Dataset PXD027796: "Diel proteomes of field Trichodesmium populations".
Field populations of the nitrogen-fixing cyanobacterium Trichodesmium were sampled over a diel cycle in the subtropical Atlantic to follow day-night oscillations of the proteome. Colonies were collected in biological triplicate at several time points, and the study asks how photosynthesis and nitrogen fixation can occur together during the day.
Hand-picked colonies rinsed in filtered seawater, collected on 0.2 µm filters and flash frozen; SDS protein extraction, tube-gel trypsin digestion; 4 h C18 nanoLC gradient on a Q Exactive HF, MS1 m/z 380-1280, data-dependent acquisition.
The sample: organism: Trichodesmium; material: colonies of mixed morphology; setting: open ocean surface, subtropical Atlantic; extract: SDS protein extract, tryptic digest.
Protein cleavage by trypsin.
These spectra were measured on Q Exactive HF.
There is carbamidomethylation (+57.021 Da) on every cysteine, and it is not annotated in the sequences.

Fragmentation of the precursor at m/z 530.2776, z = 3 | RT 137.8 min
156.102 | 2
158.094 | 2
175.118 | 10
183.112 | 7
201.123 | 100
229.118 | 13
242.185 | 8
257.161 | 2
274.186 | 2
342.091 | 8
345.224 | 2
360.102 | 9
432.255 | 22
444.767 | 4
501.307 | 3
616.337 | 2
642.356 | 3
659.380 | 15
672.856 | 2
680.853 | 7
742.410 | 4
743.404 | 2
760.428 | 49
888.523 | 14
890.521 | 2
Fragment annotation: y1 +R at 175.12 | y2 +V at 274.19 | y3 +A at 345.22 | y4 +S at 432.26 | y6 +QV at 659.38 | y7 +T at 760.43 | y8 +K at 888.52 | y8++ at 444.77 | y9++ +L at 501.31 | y11++ +DD at 616.34 | y12++ +E at 680.85 | b2 +DL at 229.12 | y1-NH3 at 158.09 | y2-NH3 at 257.16 | y6-NH3 at 642.36 | y7-NH3 at 743.40 | a2 at 201.12 | internal-LK at 242.19 | internal-EDD-H2O at 342.09 | internal-EDD at 360.10
Candidate: DLEDDLKTQVSAVR
Confidence: moderate, 70%
Not ruled out: DIEDDLKTQVSAVR (very low, 25%)
Precursor neutral mass: 1587.811 Da